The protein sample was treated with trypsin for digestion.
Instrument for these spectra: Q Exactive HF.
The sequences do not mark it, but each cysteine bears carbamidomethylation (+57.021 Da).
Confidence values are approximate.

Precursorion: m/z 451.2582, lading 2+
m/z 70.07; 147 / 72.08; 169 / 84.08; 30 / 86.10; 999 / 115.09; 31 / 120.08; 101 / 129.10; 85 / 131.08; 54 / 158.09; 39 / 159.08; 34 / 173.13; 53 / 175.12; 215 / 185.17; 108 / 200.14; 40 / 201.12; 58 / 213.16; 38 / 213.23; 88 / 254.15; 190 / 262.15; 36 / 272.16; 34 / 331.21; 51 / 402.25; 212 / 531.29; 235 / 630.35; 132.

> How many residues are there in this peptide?
9 residues.

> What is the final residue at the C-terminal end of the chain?
Arginine (R).

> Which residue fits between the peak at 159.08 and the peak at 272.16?
The gap comes to 113.08. The residue that fits is leucine or isoleucine (L/I), residue mass 113.08.

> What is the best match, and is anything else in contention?
ASLVEAGVR
Assignment confidence: 0.99

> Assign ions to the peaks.
72.08 → imm(V)
86.10 → imm(L/I)
131.08 → a2
158.09 → y1-NH3
159.08 → b2
173.13 → SL-CO internal
175.12 → y1
185.17 → LV-CO internal
201.12 → SL internal
213.16 → LV internal
254.15 → b3-H2O
272.16 → b3
331.21 → y3
402.25 → y4
531.29 → y5
630.35 → y6

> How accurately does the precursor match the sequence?
The deviation from the calculated m/z of 451.2587 is -1.1 ppm.

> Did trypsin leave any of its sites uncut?
There are none.

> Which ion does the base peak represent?
m/z 86.10 corresponds to imm(L/I), i.e. the immonium ion of leucine or isoleucine.

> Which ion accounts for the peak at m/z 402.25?
At m/z 402.25 the ion is y4, which denotes the last 4 residues (AGVR), charge 1+.